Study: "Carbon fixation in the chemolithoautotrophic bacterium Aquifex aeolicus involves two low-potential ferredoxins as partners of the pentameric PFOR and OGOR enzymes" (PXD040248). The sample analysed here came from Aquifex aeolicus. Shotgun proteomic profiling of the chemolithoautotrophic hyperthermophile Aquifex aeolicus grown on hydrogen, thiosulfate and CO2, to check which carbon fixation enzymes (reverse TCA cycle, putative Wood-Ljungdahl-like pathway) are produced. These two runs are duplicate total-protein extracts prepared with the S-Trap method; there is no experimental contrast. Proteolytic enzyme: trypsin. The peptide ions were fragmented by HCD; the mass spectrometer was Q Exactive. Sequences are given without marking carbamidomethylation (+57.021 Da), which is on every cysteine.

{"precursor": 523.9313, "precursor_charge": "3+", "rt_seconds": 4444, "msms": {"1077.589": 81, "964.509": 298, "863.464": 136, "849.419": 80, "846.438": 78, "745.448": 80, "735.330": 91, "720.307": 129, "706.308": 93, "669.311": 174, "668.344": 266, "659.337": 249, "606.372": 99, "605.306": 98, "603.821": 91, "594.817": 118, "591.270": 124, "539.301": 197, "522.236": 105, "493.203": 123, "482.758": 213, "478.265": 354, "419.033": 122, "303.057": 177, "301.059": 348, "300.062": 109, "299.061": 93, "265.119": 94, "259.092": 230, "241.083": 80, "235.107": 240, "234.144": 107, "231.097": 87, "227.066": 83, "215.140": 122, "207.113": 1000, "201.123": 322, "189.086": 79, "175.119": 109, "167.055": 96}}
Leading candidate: AYEELTQEKPFSK
Reliability: confident, 99%
Modified residues: none | Calculated monoisotopic mass: 1568.7722 Da | Mass error: -0.1 ppm | Matched intensity: 58% | Backbone bonds with an ion: 7 of 12 | Measured neutral mass: 1568.772 Da | Termini: one end was not made by the enzyme
Peaks accounted for:
- a2, 207.113
- y4, 478.265
- y8, 964.509
- y11 2+, 668.344
- y11-H2O 2+, 659.337
- b2, 235.107
- internal-EE, 259.092
- y8 2+, 482.758
- y9 2+, 539.301
- y7, 863.464
- internal-LT, 215.140
- y10-H2O 2+, 594.817
- y2, 234.144
- y10 2+, 603.821
- internal-EE-CO, 231.097
- y9, 1077.589
- internal-EE-H2O, 241.083
- y7-NH3, 846.438